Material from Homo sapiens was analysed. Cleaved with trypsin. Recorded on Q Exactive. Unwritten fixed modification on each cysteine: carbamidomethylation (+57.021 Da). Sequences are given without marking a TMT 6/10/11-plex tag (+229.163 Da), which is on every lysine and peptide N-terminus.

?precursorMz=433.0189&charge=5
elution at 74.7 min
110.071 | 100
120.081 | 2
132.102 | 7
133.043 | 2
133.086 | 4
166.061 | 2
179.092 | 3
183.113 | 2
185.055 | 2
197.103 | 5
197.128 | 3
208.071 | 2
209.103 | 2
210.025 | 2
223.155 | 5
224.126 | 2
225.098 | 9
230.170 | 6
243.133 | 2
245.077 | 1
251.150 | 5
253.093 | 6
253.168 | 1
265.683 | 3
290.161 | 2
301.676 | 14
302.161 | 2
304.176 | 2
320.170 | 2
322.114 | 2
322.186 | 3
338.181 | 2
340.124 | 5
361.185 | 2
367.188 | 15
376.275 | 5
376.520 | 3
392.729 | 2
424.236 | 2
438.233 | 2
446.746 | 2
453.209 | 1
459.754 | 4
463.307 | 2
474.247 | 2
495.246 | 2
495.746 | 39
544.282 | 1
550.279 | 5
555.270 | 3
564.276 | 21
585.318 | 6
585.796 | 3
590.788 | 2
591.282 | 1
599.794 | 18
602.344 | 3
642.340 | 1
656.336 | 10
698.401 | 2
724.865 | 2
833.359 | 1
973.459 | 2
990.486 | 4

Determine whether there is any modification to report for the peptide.
The answer is no.

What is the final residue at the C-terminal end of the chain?
L/I, leucine or isoleucine.

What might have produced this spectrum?
RTDLCDHALHISHDEL, 0.99

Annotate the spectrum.
immonium H	110.071
y_1	132.102
immonium C(cam)	133.043
SH-CO internal	197.103
HA internal	209.103
LH-CO internal	223.155
SH internal	225.098
whole tag	230.170
y_2-H2O	243.133
DE internal	245.077
LH internal	251.150
DH internal	253.093
b_3++	301.676
HIS-H2O internal	320.170
SHD-H2O internal	322.114
HAL internal	322.186
HIS internal	338.181
SHD internal	340.124
b_7+++	376.520
b_5++	438.233
ISHD internal	453.209
b_6++	495.746
b_12+++	550.279
b_7-H2O++	555.270
b_7++	564.276
b_3-NH3	585.318
b_8-H2O++	590.788
b_8-NH3++	591.282
b_8++	599.794
b_3	602.344
b_9++	656.336
b_4-NH3	698.401
b_10++	724.865
b_6-NH3	973.459
b_6	990.486

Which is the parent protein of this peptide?
Protein canopy homolog 2 (CNPY2, Q9Y2B0), residues 167 to 182.

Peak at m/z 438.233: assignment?
The peak at m/z 438.233 is b_5++: the first 5 residues (RTDLC), charge 2+.

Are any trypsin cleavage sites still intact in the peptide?
The peptide has 1, after R1.